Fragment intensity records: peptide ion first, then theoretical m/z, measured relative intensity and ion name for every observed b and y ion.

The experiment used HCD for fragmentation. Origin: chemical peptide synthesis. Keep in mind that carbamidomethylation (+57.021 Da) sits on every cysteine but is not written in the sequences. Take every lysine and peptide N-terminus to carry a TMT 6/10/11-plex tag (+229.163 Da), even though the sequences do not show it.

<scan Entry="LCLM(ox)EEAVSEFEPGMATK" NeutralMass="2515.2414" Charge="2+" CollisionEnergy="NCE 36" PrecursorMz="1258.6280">
<peaks>
  <p mz="343.254" intensity="130" ion="b1"/>
  <p mz="376.276" intensity="240" ion="y1"/>
  <p mz="477.323" intensity="190" ion="y2"/>
  <p mz="503.285" intensity="210" ion="b2"/>
  <p mz="548.361" intensity="160" ion="y3"/>
  <p mz="616.369" intensity="170" ion="b3"/>
  <p mz="679.401" intensity="60" ion="y4"/>
  <p mz="736.422" intensity="70" ion="y5"/>
  <p mz="763.404" intensity="50" ion="b4"/>
  <p mz="833.475" intensity="999" ion="y6"/>
  <p mz="892.447" intensity="50" ion="b5"/>
  <p mz="962.518" intensity="100" ion="y7"/>
  <p mz="1021.490" intensity="60" ion="b6"/>
  <p mz="1092.527" intensity="100" ion="b7"/>
  <p mz="1109.586" intensity="130" ion="y8"/>
  <p mz="1191.595" intensity="140" ion="b8"/>
  <p mz="1238.629" intensity="80" ion="y9"/>
  <p mz="1325.661" intensity="290" ion="y10"/>
  <p mz="1407.670" intensity="40" ion="b10"/>
  <p mz="1424.729" intensity="60" ion="y11"/>
  <p mz="1495.766" intensity="60" ion="y12"/>
  <p mz="1683.781" intensity="40" ion="b12"/>
  <p mz="1753.852" intensity="40" ion="y14"/>
</peaks>
</scan>

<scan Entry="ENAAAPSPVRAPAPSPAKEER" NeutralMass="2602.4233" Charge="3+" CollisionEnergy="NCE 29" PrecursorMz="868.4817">
<peaks>
  <p mz="175.119" intensity="856" ion="y1"/>
  <p mz="304.162" intensity="856" ion="y2"/>
  <p mz="359.213" intensity="571" ion="b1"/>
  <p mz="473.256" intensity="285" ion="b2"/>
  <p mz="544.293" intensity="428" ion="b3"/>
  <p mz="571.822" intensity="143" ion="y8 2+"/>
  <p mz="611.841" intensity="999" ion="b10 2+"/>
  <p mz="615.330" intensity="571" ion="b4"/>
  <p mz="647.359" intensity="428" ion="b11 2+"/>
  <p mz="686.367" intensity="999" ion="b5"/>
  <p mz="691.385" intensity="143" ion="y11 2+"/>
  <p mz="731.404" intensity="143" ion="b13 2+"/>
  <p mz="823.447" intensity="143" ion="b15 2+"/>
  <p mz="870.452" intensity="285" ion="b7"/>
  <p mz="959.539" intensity="714" ion="y16 2+"/>
  <p mz="995.058" intensity="428" ion="y17 2+"/>
  <p mz="1030.576" intensity="428" ion="y18 2+"/>
  <p mz="1066.095" intensity="285" ion="y19 2+"/>
  <p mz="1066.573" intensity="428" ion="b9"/>
  <p mz="1123.116" intensity="571" ion="y20 2+"/>
  <p mz="1142.637" intensity="285" ion="y8"/>
  <p mz="1150.642" intensity="571" ion="b19 2+"/>
  <p mz="1215.163" intensity="856" ion="b20 2+"/>
  <p mz="1310.727" intensity="856" ion="y10"/>
  <p mz="1381.764" intensity="428" ion="y11"/>
</peaks>
</scan>

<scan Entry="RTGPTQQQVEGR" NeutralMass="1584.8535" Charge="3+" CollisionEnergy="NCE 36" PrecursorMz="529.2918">
<peaks>
  <p mz="175.119" intensity="260" ion="y1"/>
  <p mz="193.639" intensity="20" ion="b1 2+"/>
  <p mz="232.140" intensity="989" ion="y2"/>
  <p mz="272.674" intensity="70" ion="b3 2+"/>
  <p mz="321.200" intensity="30" ion="b4 2+"/>
  <p mz="361.183" intensity="260" ion="y3"/>
  <p mz="371.724" intensity="120" ion="b5 2+"/>
  <p mz="435.753" intensity="310" ion="b6 2+"/>
  <p mz="460.251" intensity="340" ion="y4"/>
  <p mz="499.783" intensity="400" ion="b7 2+"/>
  <p mz="563.812" intensity="999" ion="b8 2+"/>
  <p mz="588.310" intensity="420" ion="y5"/>
  <p mz="613.346" intensity="450" ion="b9 2+"/>
  <p mz="677.867" intensity="899" ion="b10 2+"/>
  <p mz="706.378" intensity="190" ion="b11 2+"/>
  <p mz="716.369" intensity="629" ion="y6"/>
  <p mz="742.441" intensity="70" ion="b5"/>
  <p mz="844.427" intensity="140" ion="y7"/>
  <p mz="870.500" intensity="40" ion="b6"/>
  <p mz="945.475" intensity="90" ion="y8"/>
  <p mz="998.558" intensity="40" ion="b7"/>
  <p mz="1042.528" intensity="30" ion="y9"/>
  <p mz="1099.549" intensity="80" ion="y10"/>
  <p mz="1200.597" intensity="30" ion="y11"/>
</peaks>
</scan>

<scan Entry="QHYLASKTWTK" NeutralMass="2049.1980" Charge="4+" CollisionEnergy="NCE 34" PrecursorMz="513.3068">
<peaks>
  <p mz="248.147" intensity="230" ion="b2 2+"/>
  <p mz="329.679" intensity="529" ion="b3 2+"/>
  <p mz="358.229" intensity="140" ion="b1"/>
  <p mz="376.276" intensity="140" ion="y1"/>
  <p mz="386.221" intensity="200" ion="b4 2+"/>
  <p mz="421.740" intensity="100" ion="b5 2+"/>
  <p mz="429.592" intensity="60" ion="b7 3+"/>
  <p mz="463.275" intensity="50" ion="b8 3+"/>
  <p mz="465.256" intensity="10" ion="b6 2+"/>
  <p mz="477.323" intensity="300" ion="y2"/>
  <p mz="495.288" intensity="849" ion="b2"/>
  <p mz="561.358" intensity="100" ion="y5 2+"/>
  <p mz="564.999" intensity="10" ion="y10 3+"/>
  <p mz="604.874" intensity="440" ion="y6 2+"/>
  <p mz="640.392" intensity="999" ion="y7 2+"/>
  <p mz="643.885" intensity="30" ion="b7 2+"/>
  <p mz="658.351" intensity="120" ion="b3"/>
  <p mz="663.403" intensity="100" ion="y3"/>
  <p mz="694.409" intensity="30" ion="b8 2+"/>
  <p mz="696.934" intensity="500" ion="y8 2+"/>
  <p mz="764.450" intensity="90" ion="y4"/>
  <p mz="778.466" intensity="80" ion="y9 2+"/>
</peaks>
</scan>

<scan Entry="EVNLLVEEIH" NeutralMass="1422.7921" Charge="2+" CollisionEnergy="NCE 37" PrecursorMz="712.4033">
<peaks>
  <p mz="156.077" intensity="999" ion="y1"/>
  <p mz="269.161" intensity="150" ion="y2"/>
  <p mz="359.213" intensity="160" ion="b1"/>
  <p mz="398.203" intensity="30" ion="y3"/>
  <p mz="458.281" intensity="130" ion="b2"/>
  <p mz="527.246" intensity="30" ion="y4"/>
  <p mz="572.324" intensity="460" ion="b3"/>
  <p mz="626.314" intensity="30" ion="y5"/>
  <p mz="685.408" intensity="799" ion="b4"/>
  <p mz="798.492" intensity="839" ion="b5"/>
  <p mz="897.561" intensity="340" ion="b6"/>
  <p mz="1026.603" intensity="350" ion="b7"/>
  <p mz="1155.646" intensity="370" ion="b8"/>
</peaks>
</scan>